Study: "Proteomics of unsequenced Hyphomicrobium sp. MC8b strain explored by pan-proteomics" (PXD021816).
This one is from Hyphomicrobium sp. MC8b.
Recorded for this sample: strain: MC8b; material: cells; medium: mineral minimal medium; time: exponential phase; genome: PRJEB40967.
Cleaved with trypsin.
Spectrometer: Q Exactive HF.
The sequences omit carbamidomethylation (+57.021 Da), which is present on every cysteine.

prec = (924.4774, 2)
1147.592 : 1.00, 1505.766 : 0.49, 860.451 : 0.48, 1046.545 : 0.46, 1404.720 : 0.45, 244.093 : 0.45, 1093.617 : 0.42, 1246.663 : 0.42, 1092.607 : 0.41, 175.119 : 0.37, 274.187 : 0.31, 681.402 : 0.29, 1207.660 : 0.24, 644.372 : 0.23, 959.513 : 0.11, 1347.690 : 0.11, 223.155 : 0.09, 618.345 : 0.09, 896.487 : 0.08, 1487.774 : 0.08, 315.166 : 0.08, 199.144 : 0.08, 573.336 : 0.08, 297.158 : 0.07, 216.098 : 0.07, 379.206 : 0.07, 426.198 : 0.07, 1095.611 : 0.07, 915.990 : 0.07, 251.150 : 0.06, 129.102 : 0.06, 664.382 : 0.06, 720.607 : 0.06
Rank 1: no peptide assigned